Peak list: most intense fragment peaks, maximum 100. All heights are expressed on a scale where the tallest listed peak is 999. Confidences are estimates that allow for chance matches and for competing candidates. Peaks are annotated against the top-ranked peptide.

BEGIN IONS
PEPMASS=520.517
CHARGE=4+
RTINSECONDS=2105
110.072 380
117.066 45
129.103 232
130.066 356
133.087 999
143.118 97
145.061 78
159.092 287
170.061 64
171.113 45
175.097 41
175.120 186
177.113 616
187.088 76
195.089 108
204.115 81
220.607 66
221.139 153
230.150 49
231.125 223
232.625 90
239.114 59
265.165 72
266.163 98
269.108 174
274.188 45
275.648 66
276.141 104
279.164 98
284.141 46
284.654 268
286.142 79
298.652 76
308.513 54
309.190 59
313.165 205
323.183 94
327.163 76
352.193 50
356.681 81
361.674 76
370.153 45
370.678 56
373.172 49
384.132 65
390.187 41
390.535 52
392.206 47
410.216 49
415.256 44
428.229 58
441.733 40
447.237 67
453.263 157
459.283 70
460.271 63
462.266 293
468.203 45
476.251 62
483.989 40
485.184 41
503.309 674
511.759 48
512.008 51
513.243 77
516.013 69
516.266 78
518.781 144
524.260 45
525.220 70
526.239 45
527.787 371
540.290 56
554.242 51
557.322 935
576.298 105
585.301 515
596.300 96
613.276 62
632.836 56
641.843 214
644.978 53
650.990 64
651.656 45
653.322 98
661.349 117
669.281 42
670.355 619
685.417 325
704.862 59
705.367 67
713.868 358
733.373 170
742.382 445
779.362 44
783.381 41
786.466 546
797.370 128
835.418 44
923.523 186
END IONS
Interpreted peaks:
175.12 → y1 +R
274.19 → y2 +V
460.27 → y3 +W
557.32 → y4 +P
279.16 → y4^2
685.42 → y5 +K
786.47 → y6 +T
923.52 → y7 +H
462.27 → y7^2
308.51 → y7^3
527.79 → y8^2 +M
352.19 → y8^3
585.30 → y9^2 +D
390.54 → y9^3
641.84 → y10^2 +L
428.23 → y10^3
670.36 → y11^2 +G
447.24 → y11^3
713.87 → y12^2 +S
476.25 → y12^3
742.38 → y13^2 +G
835.42 → y14^2 +W
650.99 → y17^3 +HGS
266.16 → b2 +KH
323.18 → b3 +G
410.22 → b4 +S
596.30 → b5 +W
298.65 → b5^2
653.32 → b6 +G
327.16 → b6^2
370.68 → b7^2 +S
797.37 → b8 +G
513.24 → b10^2 +LD
540.29 → y4-NH3
453.26 → y7-H2O^2
518.78 → y8-H2O^2
576.30 → y9-H2O^2
632.84 → y10-H2O^2
661.35 → y11-H2O^2
704.86 → y12-H2O^2
733.37 → y13-H2O^2
392.21 → b4-H2O
361.67 → b7-H2O^2
779.36 → b8-H2O
390.19 → b8-H2O^2
516.01 → parent-H2O^4
516.27 → parent-NH3^4
117.07 → internal GS-CO
143.12 → internal GL-CO
145.06 → internal GS
171.11 → internal GL
195.09 → internal HG
230.15 → internal TK
239.11 → internal HT
269.11 → internal MH
284.14 → internal PW
286.14 → internal GLD
370.15 → internal MHT
373.17 → internal SGLD
384.13 → internal DMH
468.20 → internal HGSW
485.18 → internal DMHT
110.07 → immonium H
159.09 → immonium W
705.37 → y12-H2O^2 isotope
First choice: KHGSWGSGLDMHTKPWVR, probability 0.99
Chemical formula: C93H139N29O24S
Calculated monoisotopic mass: 2078.0268 Da
Matched intensity: 64%
Backbone bonds with an ion: 17 of 17
Source protein: Betaine--homocysteine S-methyltransferase 1 (BHMT, Q93088)

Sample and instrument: Sample source (organism): Homo sapiens. Fragmentation technique: HCD.